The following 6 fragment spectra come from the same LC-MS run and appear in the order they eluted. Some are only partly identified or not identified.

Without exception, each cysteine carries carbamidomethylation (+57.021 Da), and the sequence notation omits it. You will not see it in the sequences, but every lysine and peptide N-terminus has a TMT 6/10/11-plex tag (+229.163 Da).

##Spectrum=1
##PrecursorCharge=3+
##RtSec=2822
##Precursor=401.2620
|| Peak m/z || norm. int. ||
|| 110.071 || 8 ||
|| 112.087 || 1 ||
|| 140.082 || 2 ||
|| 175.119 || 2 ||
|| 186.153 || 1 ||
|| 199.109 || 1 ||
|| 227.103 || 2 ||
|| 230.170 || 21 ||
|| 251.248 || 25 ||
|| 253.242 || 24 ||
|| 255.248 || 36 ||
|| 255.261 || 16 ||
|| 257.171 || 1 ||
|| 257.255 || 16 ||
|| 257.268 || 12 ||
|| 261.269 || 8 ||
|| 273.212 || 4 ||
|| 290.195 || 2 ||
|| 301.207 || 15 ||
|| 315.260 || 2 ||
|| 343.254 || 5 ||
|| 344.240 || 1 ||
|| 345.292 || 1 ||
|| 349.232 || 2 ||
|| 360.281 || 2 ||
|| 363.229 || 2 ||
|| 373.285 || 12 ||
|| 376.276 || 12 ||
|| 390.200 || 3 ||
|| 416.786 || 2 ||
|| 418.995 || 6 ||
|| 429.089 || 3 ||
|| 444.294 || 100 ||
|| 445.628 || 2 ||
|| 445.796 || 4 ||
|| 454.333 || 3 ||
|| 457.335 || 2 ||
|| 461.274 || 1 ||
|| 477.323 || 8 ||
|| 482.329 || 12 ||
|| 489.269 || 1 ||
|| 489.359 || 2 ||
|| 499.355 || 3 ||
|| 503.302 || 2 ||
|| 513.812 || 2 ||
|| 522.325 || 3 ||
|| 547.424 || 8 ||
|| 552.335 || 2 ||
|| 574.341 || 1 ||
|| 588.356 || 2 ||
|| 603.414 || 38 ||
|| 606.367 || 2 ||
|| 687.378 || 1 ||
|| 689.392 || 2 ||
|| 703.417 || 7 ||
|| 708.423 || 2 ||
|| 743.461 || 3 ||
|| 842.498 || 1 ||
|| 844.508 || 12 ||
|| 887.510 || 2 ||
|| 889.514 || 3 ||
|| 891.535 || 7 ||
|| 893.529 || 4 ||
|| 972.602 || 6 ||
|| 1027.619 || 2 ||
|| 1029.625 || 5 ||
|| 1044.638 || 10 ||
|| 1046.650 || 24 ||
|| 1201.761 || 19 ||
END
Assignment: no reliable match

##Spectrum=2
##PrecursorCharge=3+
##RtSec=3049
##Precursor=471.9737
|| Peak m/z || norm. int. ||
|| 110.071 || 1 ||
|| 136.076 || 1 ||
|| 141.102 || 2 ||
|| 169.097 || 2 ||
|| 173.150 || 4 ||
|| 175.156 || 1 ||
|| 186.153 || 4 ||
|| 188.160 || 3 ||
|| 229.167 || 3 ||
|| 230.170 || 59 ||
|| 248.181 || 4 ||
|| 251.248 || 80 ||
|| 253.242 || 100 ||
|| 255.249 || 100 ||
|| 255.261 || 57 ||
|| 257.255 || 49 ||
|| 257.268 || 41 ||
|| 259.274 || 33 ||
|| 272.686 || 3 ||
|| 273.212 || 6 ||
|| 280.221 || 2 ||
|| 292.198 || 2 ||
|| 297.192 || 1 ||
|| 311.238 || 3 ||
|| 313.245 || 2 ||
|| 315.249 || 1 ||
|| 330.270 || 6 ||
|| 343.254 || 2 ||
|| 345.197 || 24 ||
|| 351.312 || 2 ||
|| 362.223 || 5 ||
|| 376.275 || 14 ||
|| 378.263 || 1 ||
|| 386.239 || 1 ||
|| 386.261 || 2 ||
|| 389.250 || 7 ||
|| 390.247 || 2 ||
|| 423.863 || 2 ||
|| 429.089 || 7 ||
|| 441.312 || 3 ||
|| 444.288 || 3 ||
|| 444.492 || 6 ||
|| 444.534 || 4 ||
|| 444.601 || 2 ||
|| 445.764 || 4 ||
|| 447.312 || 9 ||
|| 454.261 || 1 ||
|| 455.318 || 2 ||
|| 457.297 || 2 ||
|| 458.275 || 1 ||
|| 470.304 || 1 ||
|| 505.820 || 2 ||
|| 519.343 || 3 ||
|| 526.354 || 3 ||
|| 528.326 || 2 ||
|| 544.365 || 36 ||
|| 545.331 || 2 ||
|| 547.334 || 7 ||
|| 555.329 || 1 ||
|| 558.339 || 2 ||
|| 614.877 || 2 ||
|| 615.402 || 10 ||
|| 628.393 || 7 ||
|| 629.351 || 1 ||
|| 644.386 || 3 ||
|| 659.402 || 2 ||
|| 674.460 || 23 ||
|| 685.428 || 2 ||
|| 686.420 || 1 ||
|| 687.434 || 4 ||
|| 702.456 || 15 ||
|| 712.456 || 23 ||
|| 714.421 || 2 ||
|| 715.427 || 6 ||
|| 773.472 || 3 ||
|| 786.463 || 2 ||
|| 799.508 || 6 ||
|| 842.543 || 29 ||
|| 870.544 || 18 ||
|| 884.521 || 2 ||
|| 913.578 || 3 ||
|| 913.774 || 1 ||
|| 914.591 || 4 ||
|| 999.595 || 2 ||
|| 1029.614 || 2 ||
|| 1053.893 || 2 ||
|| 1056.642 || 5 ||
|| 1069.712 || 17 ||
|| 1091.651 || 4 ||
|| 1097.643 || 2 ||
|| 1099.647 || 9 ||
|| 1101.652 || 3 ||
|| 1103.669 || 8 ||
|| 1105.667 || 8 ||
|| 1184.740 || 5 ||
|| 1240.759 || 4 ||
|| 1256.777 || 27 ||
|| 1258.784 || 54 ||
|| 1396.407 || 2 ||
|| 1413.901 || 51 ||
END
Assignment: DKPAPAK (confidence 95%)
Fragment matches: intact tag = 230.170; y3++ = 272.686; b1 = 345.197; y1 = 376.275; y2 = 447.312; y3-H2O = 526.354; y3 = 544.365; y4 = 615.402; a2 = 674.460; b2-NH3 = 685.428; b2 = 702.456; y5 = 712.456; b3 = 799.508; b4 = 870.544; y6 = 1069.712; p = 1413.901

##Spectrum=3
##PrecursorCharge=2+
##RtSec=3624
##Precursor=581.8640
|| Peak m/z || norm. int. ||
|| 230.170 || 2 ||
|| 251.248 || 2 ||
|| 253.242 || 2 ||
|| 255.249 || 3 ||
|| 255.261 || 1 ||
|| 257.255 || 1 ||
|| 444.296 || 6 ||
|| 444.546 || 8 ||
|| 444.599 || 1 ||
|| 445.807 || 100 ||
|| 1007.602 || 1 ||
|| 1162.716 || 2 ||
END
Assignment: SAQLASK (confidence 60%); or none of these (confidence 40%)
Fragment matches: intact tag = 230.170; p = 1162.716

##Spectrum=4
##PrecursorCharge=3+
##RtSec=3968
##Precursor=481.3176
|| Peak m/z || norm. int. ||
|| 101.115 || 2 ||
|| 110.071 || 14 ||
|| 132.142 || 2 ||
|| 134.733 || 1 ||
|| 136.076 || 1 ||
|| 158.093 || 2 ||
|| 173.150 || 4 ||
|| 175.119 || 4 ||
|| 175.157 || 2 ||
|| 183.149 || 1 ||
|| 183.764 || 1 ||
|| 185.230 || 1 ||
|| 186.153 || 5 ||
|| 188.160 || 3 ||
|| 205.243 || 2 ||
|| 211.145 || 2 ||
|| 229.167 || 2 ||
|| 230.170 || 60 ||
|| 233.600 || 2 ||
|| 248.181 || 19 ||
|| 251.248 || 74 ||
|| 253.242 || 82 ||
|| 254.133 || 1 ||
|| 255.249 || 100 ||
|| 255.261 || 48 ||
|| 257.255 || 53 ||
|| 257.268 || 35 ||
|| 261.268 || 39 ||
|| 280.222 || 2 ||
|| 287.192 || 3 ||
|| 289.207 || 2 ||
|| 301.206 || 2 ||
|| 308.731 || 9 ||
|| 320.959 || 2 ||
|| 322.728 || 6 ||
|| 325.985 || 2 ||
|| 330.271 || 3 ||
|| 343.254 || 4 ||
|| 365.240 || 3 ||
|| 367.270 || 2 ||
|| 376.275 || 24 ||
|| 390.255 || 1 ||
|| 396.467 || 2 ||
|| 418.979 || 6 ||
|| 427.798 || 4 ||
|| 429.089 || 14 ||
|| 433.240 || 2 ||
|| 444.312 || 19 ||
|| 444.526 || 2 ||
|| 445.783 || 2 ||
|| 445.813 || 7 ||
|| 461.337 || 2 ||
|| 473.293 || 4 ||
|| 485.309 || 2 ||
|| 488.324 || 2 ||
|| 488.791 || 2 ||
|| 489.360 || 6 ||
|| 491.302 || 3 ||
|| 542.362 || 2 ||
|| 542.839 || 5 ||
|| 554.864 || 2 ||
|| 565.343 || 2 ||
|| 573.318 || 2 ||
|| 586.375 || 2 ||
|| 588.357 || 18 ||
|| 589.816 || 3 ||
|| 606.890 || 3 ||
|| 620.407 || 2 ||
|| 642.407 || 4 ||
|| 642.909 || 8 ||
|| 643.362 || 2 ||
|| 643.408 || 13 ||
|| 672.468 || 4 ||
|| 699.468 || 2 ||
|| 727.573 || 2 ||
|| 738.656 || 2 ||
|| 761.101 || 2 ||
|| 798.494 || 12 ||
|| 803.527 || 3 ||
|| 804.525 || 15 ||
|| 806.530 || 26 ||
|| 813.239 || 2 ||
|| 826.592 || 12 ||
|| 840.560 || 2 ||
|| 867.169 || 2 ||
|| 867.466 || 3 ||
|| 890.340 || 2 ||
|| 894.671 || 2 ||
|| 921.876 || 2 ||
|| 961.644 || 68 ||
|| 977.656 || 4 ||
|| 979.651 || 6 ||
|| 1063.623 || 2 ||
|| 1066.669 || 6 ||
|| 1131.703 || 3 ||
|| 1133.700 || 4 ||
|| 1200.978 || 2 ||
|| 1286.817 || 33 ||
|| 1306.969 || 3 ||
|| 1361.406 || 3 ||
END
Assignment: GKPLPDK (confidence 65%); or none of these (confidence 35%)
Fragment matches: intact tag = 230.170; b1 = 287.192; b2++ = 322.728; y1 = 376.275; b4++ = 427.798; y2-H2O = 473.293; y2 = 491.302; y3 = 588.357; y5 = 798.494; b6 = 1066.669

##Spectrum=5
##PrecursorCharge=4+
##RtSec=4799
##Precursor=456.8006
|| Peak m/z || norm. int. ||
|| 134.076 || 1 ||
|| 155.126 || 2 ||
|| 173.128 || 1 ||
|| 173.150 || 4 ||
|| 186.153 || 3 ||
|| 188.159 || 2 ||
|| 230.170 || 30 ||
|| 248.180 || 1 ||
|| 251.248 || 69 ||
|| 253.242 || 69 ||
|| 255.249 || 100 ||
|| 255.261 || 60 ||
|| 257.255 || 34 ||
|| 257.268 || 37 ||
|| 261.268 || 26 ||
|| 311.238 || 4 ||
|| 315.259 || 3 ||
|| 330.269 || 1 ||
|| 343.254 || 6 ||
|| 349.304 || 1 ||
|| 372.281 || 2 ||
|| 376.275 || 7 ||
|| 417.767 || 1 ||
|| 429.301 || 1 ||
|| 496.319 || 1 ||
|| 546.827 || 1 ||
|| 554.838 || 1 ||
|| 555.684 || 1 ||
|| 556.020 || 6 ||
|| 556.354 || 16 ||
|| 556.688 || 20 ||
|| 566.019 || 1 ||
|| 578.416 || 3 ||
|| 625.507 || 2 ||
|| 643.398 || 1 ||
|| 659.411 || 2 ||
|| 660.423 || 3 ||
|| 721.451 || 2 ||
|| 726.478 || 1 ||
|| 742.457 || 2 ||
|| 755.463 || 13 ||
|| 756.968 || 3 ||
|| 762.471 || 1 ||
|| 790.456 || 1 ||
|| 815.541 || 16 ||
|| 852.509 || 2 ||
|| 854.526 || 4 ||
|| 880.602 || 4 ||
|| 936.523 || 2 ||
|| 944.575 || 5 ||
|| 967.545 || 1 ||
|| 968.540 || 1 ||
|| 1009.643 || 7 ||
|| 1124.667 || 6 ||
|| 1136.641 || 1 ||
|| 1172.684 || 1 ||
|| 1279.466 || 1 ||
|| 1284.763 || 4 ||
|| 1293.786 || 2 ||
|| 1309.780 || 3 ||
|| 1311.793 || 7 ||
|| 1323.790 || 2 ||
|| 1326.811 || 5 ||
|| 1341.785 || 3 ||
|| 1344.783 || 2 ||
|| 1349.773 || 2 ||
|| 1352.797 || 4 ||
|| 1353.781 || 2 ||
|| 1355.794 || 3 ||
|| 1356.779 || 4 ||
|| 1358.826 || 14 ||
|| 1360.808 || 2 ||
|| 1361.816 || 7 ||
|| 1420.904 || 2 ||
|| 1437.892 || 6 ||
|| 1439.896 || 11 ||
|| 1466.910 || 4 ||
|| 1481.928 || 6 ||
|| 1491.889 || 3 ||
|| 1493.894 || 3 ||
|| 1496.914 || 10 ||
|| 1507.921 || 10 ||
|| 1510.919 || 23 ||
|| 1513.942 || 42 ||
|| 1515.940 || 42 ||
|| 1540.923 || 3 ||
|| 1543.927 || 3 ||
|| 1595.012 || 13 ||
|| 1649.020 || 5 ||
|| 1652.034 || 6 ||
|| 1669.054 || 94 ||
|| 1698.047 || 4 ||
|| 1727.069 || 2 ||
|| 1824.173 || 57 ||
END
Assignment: LKDEFKK (confidence 85%); or none of these (confidence 15%)
Fragment matches: intact tag = 230.170; a1 = 315.259; b1 = 343.254; y1 = 376.275; y4-H2O++ = 496.319; b3 = 815.541; y3 = 880.602; b4 = 944.575; y4 = 1009.643; y5 = 1124.667; y6 = 1481.928; p = 1824.173

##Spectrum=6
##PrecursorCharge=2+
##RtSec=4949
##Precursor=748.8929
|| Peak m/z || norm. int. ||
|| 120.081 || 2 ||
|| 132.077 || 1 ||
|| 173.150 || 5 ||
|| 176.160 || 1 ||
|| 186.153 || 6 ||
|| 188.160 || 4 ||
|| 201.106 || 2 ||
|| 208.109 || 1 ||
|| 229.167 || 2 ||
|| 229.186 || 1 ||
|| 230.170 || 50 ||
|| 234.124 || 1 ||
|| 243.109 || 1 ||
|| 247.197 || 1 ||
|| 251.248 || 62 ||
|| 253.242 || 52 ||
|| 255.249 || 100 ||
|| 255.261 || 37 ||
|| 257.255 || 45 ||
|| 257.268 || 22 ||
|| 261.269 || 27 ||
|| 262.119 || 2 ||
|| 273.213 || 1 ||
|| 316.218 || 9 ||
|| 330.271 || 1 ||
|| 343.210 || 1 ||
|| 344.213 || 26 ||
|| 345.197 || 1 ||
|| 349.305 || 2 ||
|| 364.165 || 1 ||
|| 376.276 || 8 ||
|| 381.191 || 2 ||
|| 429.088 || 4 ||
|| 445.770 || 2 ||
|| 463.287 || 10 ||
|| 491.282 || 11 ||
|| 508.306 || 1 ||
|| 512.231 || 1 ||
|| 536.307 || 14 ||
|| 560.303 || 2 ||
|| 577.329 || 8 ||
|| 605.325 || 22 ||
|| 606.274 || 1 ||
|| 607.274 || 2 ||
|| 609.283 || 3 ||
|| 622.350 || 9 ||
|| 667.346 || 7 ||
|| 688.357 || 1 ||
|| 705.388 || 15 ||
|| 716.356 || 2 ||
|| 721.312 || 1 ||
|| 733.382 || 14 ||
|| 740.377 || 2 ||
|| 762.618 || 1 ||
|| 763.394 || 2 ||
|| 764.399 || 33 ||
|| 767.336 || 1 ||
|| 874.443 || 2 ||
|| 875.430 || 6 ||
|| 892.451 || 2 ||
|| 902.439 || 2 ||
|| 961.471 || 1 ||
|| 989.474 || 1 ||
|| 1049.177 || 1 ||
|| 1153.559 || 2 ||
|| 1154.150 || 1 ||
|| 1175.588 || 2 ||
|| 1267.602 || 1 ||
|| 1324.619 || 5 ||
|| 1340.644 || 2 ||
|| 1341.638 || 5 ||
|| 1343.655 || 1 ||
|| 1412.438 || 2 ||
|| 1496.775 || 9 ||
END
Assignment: NFNQPMCK (confidence 99%)
Fragment matches: imm F = 120.081; intact tag = 230.170; a1 = 316.218; b1 = 344.213; y1 = 376.276; a2 = 463.287; b2 = 491.282; y2 = 536.307; a3 = 577.329; b3 = 605.325; y3 = 667.346; a4 = 705.388; b4-NH3 = 716.356; b4 = 733.382; p-NH3++ = 740.377; y4 = 764.399; y5-NH3 = 875.430; y5 = 892.451; b6 = 961.471; y6-NH3 = 989.474; y7 = 1153.559; p = 1496.775

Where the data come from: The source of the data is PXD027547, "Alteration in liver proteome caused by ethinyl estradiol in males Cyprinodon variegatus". The sample was prepared from Cyprinodon variegatus. Sample conditions: run type: fraction series; material: liver; sex: male; TMT mix: 5 ethinyl estradiol 100 ng/L pools and 5 solvent control (DMSO) pools; time: 7 days exposure. The protease here was trypsin. Mass spectrometer used: LTQ Orbitrap Elite.